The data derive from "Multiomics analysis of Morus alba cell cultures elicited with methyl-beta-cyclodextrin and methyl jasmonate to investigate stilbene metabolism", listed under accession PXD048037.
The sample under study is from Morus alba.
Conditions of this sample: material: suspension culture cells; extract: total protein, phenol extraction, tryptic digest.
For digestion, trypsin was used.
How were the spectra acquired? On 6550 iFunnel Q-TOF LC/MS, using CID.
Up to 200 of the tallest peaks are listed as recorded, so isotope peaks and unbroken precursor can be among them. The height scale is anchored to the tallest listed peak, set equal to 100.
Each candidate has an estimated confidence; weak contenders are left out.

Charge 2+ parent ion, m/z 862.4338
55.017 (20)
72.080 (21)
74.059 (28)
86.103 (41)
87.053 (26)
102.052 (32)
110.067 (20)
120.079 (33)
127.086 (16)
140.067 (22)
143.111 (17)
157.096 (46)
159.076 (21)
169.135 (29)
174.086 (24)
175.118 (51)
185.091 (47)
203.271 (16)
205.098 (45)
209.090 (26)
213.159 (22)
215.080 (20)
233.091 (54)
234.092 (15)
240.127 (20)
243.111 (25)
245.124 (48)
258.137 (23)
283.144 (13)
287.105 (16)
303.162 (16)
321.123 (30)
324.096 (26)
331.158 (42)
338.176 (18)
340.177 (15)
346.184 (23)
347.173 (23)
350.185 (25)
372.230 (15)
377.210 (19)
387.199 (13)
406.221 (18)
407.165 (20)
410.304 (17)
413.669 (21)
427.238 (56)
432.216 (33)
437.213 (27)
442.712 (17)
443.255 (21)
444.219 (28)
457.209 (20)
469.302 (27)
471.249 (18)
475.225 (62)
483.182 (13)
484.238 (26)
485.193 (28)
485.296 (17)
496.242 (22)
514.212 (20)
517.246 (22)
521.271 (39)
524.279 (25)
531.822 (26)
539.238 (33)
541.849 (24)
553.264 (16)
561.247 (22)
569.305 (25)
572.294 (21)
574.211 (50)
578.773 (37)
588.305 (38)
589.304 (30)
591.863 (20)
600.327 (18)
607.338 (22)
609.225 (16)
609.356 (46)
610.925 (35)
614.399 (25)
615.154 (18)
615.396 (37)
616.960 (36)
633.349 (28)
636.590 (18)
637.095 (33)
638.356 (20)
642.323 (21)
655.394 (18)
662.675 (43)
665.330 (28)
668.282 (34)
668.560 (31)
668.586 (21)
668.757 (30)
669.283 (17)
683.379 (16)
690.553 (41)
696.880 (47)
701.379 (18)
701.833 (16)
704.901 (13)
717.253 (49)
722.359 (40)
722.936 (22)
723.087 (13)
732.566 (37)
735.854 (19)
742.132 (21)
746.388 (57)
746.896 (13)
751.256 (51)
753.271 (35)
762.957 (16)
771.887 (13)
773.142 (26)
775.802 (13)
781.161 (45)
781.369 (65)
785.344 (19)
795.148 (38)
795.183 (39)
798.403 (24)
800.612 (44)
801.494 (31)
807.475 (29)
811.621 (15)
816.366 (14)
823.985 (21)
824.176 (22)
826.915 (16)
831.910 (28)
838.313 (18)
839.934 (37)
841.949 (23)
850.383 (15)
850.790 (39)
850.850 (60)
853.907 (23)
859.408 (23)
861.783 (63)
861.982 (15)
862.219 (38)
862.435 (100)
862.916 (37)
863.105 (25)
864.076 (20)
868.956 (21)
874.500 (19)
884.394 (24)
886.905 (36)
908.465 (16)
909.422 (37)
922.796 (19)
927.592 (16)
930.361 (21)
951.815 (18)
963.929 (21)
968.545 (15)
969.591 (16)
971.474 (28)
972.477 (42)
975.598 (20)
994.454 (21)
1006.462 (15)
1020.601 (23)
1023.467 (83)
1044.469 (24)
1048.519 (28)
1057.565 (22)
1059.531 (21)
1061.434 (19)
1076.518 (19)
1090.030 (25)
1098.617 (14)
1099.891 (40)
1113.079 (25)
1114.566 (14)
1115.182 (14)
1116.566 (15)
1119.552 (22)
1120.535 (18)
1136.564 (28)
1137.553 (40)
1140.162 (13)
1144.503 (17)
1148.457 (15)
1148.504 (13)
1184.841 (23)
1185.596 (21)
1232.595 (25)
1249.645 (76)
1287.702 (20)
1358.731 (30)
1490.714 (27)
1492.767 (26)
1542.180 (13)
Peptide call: TMLELLNQLDGFDSK - almost certain
Modifications: none
Elemental formula: C75H122N18O26S
Monoisotopic mass: 1722.8498 Da
Error: +1.9 ppm
Matched intensity: 21%
Cleavages seen: 11 of 14
Fragment ions: 74.06 a(1), 120.08 Imm-F, 205.10 a(2), 215.08 b(2)-H2O, 233.09 b(2), 234.09 b(2) isotope, 331.16 y(3)-H2O, 346.18 b(3), 457.21 b(4)-H2O, 469.30 internal LELL, 475.23 b(4), 496.24 y(4), 553.26 y(5), 588.31 b(5), 589.30 b(5) isotope, 668.28 y(6), 683.38 b(6)-H2O, 701.38 b(6), 746.39 y(13)++, 746.90 y(13)++ isotope, 781.37 y(7), 798.40 b(7)-NH3, 853.91 prec-NH3++, 862.44 prec++, 909.42 y(8), 1006.46 y(9)-NH3, 1023.47 y(9), 1119.55 y(10)-NH3, 1136.56 y(10), 1232.60 y(11)-NH3, 1249.65 y(11), 1490.71 b(13)